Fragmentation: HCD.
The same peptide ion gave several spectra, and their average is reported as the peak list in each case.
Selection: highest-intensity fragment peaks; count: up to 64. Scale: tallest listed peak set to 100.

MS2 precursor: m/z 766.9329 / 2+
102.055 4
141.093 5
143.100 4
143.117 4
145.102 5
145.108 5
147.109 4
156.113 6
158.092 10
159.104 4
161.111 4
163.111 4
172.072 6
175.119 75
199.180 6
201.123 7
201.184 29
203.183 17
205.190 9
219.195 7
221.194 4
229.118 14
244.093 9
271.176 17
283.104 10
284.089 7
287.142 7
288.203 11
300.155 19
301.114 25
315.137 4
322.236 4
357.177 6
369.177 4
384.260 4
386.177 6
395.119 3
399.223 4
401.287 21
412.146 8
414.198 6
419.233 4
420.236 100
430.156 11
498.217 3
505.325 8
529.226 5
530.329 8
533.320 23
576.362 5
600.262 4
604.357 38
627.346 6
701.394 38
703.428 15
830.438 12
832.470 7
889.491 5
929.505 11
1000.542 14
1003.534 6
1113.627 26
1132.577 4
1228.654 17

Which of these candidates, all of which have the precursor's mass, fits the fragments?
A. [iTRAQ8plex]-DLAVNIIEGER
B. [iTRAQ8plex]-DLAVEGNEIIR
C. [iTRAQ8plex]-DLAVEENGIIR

Choose B, [iTRAQ8plex]-DLAVEGNEIIR.

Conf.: high
Assignments:
| m/z | ion |
|---|---|
| 420.24 | b1 |
| 175.12 | y1 |
| 701.39 | y6 |
| 604.36 | b3 |
| 1113.63 | y10 |
| 301.11 | EGN internal |
| 533.32 | b2 |
| 401.29 | y3 |
| 300.16 | AVE internal |
| 271.18 | y2-NH3 |
| 703.43 | b4 |
| 1000.54 | y9 |
| 229.12 | VE internal |
| 830.44 | y7 |
| 430.16 | EGNE internal |
| 288.20 | y2 |
| 929.51 | y8 |
| 158.09 | y1-NH3 |
| 283.10 | EGN-H2O internal |
| 244.09 | NE internal |
| 530.33 | y4 |
| 505.33 | a2 |
| 201.12 | VE-CO internal |
| 832.47 | b5 |
| 414.20 | GNEI internal |
| 627.35 | y5-NH3 |
| 172.07 | GN internal |
| 1003.53 | b7 |
| 357.18 | NEI internal |
| 576.36 | a3 |
| 889.49 | b6 |
| 384.26 | y3-NH3 |
| 1132.58 | b8 |
| 102.06 | imm(E) |